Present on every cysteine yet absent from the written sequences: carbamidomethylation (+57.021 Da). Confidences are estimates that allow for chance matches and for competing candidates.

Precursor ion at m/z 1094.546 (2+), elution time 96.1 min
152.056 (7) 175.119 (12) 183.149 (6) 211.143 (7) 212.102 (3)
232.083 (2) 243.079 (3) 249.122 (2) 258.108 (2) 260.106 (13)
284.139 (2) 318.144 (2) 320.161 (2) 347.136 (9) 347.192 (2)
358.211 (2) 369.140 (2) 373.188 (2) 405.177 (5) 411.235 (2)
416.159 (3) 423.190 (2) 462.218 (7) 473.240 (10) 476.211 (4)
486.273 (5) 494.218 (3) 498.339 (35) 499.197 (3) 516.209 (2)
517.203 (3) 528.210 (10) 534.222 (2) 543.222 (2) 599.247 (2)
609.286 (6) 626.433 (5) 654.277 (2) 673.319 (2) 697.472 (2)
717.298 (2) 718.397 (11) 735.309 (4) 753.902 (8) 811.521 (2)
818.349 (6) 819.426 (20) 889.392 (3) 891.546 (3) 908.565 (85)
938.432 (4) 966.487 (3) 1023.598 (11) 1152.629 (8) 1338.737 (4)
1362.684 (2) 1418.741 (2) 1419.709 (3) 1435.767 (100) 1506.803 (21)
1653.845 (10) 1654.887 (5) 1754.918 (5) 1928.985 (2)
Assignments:
1435.767	y12
908.565	y8
498.339	y4
1506.803	y13
260.106	b2
175.119	y1
1023.598	y9
528.210	int. PWED
347.136	b3
753.902	y13++
1152.629	y10
211.143	int. PL
183.149	int. PL-CO
1754.918	y15
626.433	y5
735.309	b7-H2O
891.546	y8-NH3
243.079	b2-NH3
212.102	int. PN
416.159	b4-H2O
517.203	b5-H2O
1928.985	y17
697.472	y6
284.139	int. PW
1418.741	y12-NH3
249.122	int. TF
320.161	int. TFA
811.521	y7
411.235	int. PNAK
Peptide matches:
* MQSSTFAPWEDPNAKPLIR	99%
Bonds covered: 13 of 18
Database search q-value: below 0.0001
Species: Ruegeria pomeroyi
Measured neutral mass: 2187.077 Da

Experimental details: Species listed for the study: Alteromonas macleodii and Ruegeria pomeroyi DSS-3. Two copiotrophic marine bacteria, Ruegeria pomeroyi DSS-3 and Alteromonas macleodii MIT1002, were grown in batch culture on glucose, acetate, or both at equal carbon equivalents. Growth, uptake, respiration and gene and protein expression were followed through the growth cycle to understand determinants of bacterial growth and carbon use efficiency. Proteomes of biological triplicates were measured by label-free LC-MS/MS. The digesting enzyme was trypsin. Recorded on Orbitrap Fusion.